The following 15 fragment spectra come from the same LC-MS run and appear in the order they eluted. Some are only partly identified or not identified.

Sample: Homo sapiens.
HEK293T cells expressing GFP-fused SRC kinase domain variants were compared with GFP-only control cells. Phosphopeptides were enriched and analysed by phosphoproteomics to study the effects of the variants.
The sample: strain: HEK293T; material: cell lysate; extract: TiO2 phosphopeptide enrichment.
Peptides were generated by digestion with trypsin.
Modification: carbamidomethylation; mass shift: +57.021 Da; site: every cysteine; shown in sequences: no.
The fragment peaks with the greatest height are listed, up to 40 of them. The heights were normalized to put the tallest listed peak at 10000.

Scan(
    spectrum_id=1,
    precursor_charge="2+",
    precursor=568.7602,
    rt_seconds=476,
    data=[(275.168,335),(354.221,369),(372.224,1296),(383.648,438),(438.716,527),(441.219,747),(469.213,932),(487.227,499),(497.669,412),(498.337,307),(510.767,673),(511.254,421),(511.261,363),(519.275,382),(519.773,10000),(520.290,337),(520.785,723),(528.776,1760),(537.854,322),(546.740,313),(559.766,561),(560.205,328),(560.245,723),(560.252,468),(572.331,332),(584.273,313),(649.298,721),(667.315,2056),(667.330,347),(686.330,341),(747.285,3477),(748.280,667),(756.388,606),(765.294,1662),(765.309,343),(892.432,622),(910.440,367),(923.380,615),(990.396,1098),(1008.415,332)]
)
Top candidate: RGSGEPT[Phospho]PQK
Reliability: 0.80
Runners-up: RGS[Phospho]GEPTPQK (prob. 0.15)
The doubt is over which residue is modified.
Peak labels (top candidate): 275.168 [y2] | 372.224 [y3] | 923.380 [y8] | 487.227 [b5] | 584.273 [b6] | 765.294 [b7] | 990.396 [b9] | 469.213 [b5-H2O] | 667.315 [b7-H3PO4] | 747.285 [b7-H2O] | 892.432 [b9-H3PO4] | 519.773 [parent-H3PO4++] | 560.245 [parent-NH3++]

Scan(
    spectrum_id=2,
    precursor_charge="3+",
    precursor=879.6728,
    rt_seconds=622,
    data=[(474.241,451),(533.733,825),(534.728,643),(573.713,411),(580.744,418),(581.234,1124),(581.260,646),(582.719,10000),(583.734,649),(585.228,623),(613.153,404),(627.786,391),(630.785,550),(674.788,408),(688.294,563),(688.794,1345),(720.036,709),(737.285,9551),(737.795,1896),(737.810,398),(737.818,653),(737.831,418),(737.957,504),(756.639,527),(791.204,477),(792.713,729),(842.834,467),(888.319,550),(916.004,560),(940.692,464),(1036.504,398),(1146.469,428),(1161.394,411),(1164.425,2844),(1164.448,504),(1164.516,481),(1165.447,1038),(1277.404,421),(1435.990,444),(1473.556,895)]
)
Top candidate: DASEDSAQSGSEGGSGHAS[Phospho]AHYMYR
Reliability: 0.25
Runners-up: DASEDSAQSGSEGGSGHASAHY[Phospho]MYR (prob. 0.20); DASEDSAQSGSEGGSGHASAHYMY[Phospho]R (prob. 0.10); DASEDSAQSGSEGGS[Phospho]GHASAHYMYR (prob. 0.05)
The doubt is over which residue is modified.
Peak labels (top candidate): 1473.556 [y13] | 737.285 [y13++] | 1164.425 [b12] | 688.294 [y13-H3PO4++]

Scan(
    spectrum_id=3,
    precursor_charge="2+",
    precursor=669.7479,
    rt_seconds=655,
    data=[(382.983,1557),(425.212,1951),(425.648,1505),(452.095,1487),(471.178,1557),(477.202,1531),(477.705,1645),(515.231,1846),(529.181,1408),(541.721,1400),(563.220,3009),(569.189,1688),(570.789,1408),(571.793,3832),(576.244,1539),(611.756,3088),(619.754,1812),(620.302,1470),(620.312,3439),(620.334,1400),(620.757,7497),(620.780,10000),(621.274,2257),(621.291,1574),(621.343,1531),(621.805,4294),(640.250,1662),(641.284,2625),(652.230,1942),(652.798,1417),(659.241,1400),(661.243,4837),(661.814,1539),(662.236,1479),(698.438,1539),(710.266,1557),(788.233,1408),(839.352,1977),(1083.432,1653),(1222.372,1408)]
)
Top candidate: ASENS[Phospho]ESEYSR
Reliability: 0.95
Runners-up: -
Peak labels: 425.212 [y3] | 641.284 [y5] | 839.352 [y7-H3PO4] | 477.202 [y8-H3PO4++] | 541.721 [y9-H3PO4++] | 471.178 [b5-H3PO4] | 620.757 [parent-H3PO4++] | 661.243 [parent-NH3++] | 477.705 [y8-H3PO4++ isotope]

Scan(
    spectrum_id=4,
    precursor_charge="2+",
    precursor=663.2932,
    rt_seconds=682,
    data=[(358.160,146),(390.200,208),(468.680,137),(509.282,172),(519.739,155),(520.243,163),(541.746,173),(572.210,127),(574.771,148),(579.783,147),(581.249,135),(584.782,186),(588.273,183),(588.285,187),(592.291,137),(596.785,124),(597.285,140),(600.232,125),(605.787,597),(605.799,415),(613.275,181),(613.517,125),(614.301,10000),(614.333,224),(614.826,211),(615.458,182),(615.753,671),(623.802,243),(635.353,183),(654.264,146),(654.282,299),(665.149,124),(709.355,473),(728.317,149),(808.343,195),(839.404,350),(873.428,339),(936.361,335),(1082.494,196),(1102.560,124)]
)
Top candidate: S[Phospho]REPTGVEENK
Reliability: 0.90
Runners-up: -
Peak labels: 390.200 [y3] | 873.428 [y8] | 579.783 [y10++] | 709.355 [b7-H3PO4] | 614.301 [parent-H3PO4++] | 654.282 [parent-H2O++] | 358.160 [VEE internal]

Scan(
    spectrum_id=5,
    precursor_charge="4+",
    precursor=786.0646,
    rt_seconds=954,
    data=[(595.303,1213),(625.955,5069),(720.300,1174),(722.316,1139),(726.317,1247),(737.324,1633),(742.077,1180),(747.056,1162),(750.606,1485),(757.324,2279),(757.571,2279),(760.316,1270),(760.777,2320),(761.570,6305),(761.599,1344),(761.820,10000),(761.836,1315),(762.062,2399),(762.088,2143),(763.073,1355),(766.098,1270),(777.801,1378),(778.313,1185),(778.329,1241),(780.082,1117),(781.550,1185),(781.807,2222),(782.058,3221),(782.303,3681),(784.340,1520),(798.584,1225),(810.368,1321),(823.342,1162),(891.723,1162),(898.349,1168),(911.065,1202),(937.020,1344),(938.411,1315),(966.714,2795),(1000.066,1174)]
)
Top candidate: NEEDEGHSNSS[Phospho]PRHS[Phospho]EAATAQREEWK
Reliability: 0.15
Runners-up: NEEDEGHS[Phospho]NSS[Phospho]PRHSEAATAQREEWK (prob. 0.15); NEEDEGHSNS[Phospho]S[Phospho]PRHSEAATAQREEWK (prob. 0.10); NEEDEGHS[Phospho]NSSPRHS[Phospho]EAATAQREEWK (prob. 0.05)
The doubt is over which residue is modified.
Peak labels (top candidate): 595.303 [y10++] | 625.955 [y15+++] | 823.342 [y20+++] | 966.714 [y24+++] | 937.020 [b24+++] | 761.570 [parent-H3PO4++++] | 781.550 [parent-H2O++++] | 781.807 [parent-NH3++++] | 761.820 [parent-H3PO4++++ isotope] | 782.058 [parent-NH3++++ isotope] | 782.303 [parent-NH3++++ 2nd isotope]

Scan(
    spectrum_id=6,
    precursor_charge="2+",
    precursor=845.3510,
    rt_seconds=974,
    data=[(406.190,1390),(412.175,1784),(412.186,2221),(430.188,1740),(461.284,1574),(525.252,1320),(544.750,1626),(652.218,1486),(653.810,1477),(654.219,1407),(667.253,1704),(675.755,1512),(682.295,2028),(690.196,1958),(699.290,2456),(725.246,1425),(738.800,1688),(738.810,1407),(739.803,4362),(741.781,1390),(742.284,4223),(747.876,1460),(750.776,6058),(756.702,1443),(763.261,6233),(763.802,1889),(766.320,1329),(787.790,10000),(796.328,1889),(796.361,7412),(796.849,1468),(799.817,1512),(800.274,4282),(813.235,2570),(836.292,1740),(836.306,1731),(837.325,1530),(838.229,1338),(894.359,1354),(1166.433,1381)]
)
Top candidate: GGDSIGET[Phospho]PT[Phospho]PGASKR
Reliability: 0.35
Runners-up: GGDS[Phospho]IGETPT[Phospho]PGASKR (prob. 0.20); GGDSIGET[Phospho]PTPGAS[Phospho]KR (prob. 0.10); GGDS[Phospho]IGET[Phospho]PTPGASKR (prob. 0.10)
The doubt is over which residue is modified.
Peak labels (top candidate): 461.284 [y4] | 796.361 [y7] | 430.188 [b5] | 412.186 [b5-H2O] | 699.290 [b8-H3PO4]

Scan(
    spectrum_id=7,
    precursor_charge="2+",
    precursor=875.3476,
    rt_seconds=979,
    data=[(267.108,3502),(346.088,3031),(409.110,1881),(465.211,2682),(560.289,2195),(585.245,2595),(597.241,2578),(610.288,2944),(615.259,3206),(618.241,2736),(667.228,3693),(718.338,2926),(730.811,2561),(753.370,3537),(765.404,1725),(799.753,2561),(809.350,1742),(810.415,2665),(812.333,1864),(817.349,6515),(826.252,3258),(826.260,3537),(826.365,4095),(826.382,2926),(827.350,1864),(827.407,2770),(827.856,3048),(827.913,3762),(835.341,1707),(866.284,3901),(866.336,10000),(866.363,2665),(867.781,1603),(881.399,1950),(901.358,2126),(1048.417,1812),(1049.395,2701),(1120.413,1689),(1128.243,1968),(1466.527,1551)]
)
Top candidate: EHQGYSS[Phospho]ESSICASK
Reliability: 0.40
Runners-up: EHQGYS[Phospho]SESSICASK (prob. 0.40)
The doubt is over which residue is modified.
Peak labels (top candidate): 465.211 [y4] | 881.399 [y8] | 267.108 [b2] | 560.289 [y5-H2O] | 597.241 [b5-H2O] | 866.336 [parent-H2O++]

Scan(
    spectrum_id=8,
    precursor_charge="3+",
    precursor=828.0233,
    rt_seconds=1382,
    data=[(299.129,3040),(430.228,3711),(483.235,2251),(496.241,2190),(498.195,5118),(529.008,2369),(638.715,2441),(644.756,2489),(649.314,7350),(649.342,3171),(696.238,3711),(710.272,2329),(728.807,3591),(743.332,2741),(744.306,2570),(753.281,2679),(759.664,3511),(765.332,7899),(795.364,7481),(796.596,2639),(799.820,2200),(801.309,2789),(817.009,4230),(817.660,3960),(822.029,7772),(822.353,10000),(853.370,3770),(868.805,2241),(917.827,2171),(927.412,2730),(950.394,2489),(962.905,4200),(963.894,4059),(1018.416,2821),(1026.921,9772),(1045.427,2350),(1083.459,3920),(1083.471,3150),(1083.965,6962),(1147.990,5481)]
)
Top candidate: STQIENQHQGAQDTSDLMS[Phospho]PSK
Reliability: 0.70
Runners-up: STQIENQHQGAQDTSDLMSPS[Phospho]K (prob. 0.15)
The doubt is over which residue is modified.
Peak labels (top candidate): 498.195 [y4] | 1045.427 [y9] | 644.756 [y11++] | 1026.921 [y18++] | 1083.459 [y19++] | 765.332 [y20+++] | 430.228 [b4] | 927.412 [b17++] | 1018.416 [y18-NH3++] | 299.129 [b3-H2O] | 795.364 [parent-H3PO4+++] | 822.029 [parent-H2O+++] | 822.353 [parent-NH3+++] | 1083.965 [y19++ isotope]

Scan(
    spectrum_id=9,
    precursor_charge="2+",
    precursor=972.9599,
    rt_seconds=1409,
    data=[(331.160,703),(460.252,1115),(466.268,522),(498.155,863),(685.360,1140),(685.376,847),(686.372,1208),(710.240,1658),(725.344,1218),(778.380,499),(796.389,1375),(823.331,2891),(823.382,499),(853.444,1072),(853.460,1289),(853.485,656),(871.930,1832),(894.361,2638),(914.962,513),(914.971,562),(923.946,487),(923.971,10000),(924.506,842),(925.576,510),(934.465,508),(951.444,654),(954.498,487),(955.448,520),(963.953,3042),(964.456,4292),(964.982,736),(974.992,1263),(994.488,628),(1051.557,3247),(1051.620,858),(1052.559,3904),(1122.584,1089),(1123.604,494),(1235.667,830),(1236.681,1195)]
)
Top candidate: SDKS[Phospho]PDLAPTPAPQSTPR
Reliability: 0.99
Runners-up: -
Peak labels: 460.252 [y4] | 685.360 [y6] | 853.460 [y8] | 954.498 [y9] | 1051.557 [y10] | 1122.584 [y11] | 1235.667 [y12] | 871.930 [y16++] | 331.160 [b3] | 498.155 [b4] | 710.240 [b6] | 823.331 [b7] | 894.361 [b8] | 725.344 [b7-H3PO4] | 796.389 [b8-H3PO4] | 994.488 [b10-H3PO4] | 923.971 [parent-H3PO4++] | 963.953 [parent-H2O++] | 964.456 [parent-NH3++] | 1052.559 [y10 isotope]

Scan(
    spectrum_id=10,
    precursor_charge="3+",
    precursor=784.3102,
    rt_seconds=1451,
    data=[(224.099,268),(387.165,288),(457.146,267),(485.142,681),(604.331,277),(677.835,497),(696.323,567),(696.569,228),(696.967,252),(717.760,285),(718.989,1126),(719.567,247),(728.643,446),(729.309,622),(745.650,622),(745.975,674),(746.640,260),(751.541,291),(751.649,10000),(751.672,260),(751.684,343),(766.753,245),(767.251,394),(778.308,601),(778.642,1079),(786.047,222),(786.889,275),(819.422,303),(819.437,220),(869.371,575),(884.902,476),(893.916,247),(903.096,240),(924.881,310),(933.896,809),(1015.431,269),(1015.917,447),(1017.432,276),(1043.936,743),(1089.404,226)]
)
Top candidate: S[Phospho]PGYESES[Phospho]SRYESQNTELK
Reliability: 0.40
Runners-up: S[Phospho]PGYES[Phospho]ESSRYESQNTELK (prob. 0.35); S[Phospho]PGYESESSRY[Phospho]ESQNTELK (prob. 0.05); S[Phospho]PGYESESS[Phospho]RYESQNTELK (prob. 0.05)
The doubt is over which residue is modified.
Peak labels (top candidate): 604.331 [y5] | 819.422 [y7] | 677.835 [y11++] | 869.371 [y14++] | 933.896 [y15++] | 1015.431 [y16++] | 1043.936 [y17++] | 728.643 [y18+++] | 485.142 [b4] | 766.753 [b12++] | 884.902 [y15-H3PO4++] | 924.881 [y15-H2O++] | 387.165 [b4-H3PO4] | 717.760 [b12-H3PO4++] | 457.146 [a4] | 751.649 [parent-H3PO4+++] | 778.308 [parent-H2O+++] | 778.642 [parent-NH3+++] | 767.251 [b12++ isotope]

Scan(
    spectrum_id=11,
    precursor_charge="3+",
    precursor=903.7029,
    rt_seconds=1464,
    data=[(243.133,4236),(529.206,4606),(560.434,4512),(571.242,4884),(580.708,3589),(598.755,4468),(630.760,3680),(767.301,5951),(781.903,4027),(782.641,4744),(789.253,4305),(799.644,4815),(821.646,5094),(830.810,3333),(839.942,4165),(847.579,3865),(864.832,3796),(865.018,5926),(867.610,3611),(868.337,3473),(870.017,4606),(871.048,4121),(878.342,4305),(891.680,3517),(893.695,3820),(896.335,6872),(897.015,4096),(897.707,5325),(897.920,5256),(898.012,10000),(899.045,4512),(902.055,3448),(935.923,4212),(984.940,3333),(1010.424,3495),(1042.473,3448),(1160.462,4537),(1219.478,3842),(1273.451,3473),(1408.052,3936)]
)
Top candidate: none found

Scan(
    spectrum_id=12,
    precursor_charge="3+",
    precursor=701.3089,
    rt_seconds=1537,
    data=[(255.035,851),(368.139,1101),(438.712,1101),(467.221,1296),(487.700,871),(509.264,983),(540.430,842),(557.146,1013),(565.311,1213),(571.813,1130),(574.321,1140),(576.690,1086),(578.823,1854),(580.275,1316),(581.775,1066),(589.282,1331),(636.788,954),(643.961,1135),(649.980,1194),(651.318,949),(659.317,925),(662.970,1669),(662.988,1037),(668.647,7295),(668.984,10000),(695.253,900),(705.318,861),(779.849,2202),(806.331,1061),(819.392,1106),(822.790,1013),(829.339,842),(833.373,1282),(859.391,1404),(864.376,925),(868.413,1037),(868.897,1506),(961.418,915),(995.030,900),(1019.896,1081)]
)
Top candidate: SS[Phospho]LPLDHGSPAQENPESEK
Reliability: 0.45
Runners-up: S[Phospho]SLPLDHGSPAQENPESEK (prob. 0.35); SSLPLDHGS[Phospho]PAQENPESEK (prob. 0.05)
The doubt is over which residue is modified.
Peak labels (top candidate): 589.282 [y5] | 636.788 [y12++] | 705.318 [y13++] | 255.035 [b2] | 487.700 [b9++] | 859.391 [y16-NH3++] | 438.712 [b9-H3PO4++] | 668.647 [parent-H3PO4+++] | 668.984 [parent-H3PO4+++ isotope]

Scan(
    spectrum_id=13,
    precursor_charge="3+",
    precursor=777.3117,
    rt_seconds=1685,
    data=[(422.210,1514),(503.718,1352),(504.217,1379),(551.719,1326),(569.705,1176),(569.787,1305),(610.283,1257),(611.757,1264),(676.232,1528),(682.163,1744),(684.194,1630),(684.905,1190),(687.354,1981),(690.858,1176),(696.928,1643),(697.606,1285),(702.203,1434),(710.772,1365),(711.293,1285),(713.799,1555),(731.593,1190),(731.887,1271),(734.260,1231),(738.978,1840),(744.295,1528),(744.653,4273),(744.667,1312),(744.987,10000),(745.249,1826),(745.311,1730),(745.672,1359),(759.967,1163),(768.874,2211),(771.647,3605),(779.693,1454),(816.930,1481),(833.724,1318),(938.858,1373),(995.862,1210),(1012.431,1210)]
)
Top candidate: TPEQYYQTFS[Phospho]PSSSHS[Phospho]PAR
Reliability: 0.25
Runners-up: TPEQYYQTFSPS[Phospho]SSHS[Phospho]PAR (prob. 0.05)
The doubt is over which residue is modified.
Peak labels (top candidate): 710.772 [y12++] | 744.653 [parent-H3PO4+++] | 771.647 [parent-NH3+++] | 744.987 [parent-H3PO4+++ isotope]

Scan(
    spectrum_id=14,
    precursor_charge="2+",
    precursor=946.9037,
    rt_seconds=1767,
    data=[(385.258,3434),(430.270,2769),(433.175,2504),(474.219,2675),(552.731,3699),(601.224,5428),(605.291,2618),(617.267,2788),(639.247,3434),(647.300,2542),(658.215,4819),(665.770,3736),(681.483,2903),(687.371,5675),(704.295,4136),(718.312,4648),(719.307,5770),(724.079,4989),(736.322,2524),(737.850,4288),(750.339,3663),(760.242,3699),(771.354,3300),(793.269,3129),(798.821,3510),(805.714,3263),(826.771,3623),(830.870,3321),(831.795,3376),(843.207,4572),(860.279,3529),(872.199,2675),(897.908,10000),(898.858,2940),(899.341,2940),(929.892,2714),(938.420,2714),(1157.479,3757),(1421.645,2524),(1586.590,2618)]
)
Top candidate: SFSEDAVTDS[Phospho]SGSGTLPR
Reliability: 0.35
Runners-up: SFSEDAVTDSS[Phospho]GSGTLPR (prob. 0.15); SFSEDAVT[Phospho]DSSGSGTLPR (prob. 0.05)
The doubt is over which residue is modified.
Peak labels (top candidate): 385.258 [y3] | 687.371 [y7] | 1157.479 [y11] | 736.322 [b7] | 433.175 [b4-H2O] | 718.312 [b7-H2O] | 897.908 [parent-H3PO4++]

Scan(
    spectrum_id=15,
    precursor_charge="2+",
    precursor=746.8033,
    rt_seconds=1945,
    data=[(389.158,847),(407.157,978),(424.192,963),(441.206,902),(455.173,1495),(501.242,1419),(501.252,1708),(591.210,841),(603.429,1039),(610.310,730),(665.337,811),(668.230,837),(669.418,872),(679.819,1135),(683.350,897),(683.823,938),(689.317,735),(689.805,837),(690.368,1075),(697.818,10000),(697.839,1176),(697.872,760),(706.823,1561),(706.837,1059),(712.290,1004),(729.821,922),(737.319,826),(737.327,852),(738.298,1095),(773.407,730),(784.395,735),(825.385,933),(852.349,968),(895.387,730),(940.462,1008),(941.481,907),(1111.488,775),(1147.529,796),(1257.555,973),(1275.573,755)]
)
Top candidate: HGEMWAIS[Phospho]PNDR
Reliability: 0.99
Runners-up: -
Peak labels: 501.242 [y4] | 668.230 [y5] | 852.349 [y7] | 455.173 [b4] | 712.290 [b6] | 825.385 [b7] | 683.350 [y6-H3PO4] | 940.462 [y8-H3PO4] | 1257.555 [y11-H3PO4] | 697.818 [parent-H3PO4++] | 738.298 [parent-NH3++]